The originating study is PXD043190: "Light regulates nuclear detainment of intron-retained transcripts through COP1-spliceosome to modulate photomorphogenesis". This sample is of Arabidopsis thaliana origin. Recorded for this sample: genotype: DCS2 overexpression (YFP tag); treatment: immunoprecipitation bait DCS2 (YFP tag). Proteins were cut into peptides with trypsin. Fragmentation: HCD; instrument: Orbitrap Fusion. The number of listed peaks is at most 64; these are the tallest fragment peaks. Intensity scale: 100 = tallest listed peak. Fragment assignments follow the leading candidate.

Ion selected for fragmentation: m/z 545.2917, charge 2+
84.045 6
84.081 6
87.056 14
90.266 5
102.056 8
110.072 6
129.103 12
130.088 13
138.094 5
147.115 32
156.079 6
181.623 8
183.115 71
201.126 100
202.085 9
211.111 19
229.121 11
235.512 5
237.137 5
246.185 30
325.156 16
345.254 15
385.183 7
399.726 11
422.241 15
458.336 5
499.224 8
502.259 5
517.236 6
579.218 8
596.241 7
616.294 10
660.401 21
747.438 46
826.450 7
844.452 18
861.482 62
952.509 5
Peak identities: [(147.115, "y1"), (246.185, "y2"), (345.254, "y3"), (458.336, "y4"), (660.401, "y6"), (747.438, "y7"), (861.482, "y8"), (229.121, "b2"), (129.103, "y1-H2O"), (130.088, "y1-NH3"), (844.452, "y8-NH3"), (422.241, "y8-H2O^2+"), (211.111, "b2-H2O"), (325.156, "b3-H2O"), (102.056, "a1"), (201.126, "a2"), (202.085, "int. NS"), (84.045, "immonium E-H2O"), (84.081, "immonium K-NH3"), (87.056, "immonium N")]
Rank 1: EVNSDSLVVK (high, 99%)
Modifications: none
Chemical formula: C46H80N12O18
Theoretical neutral mass: 1088.5714 Da
Precursor mass error: -2.3 ppm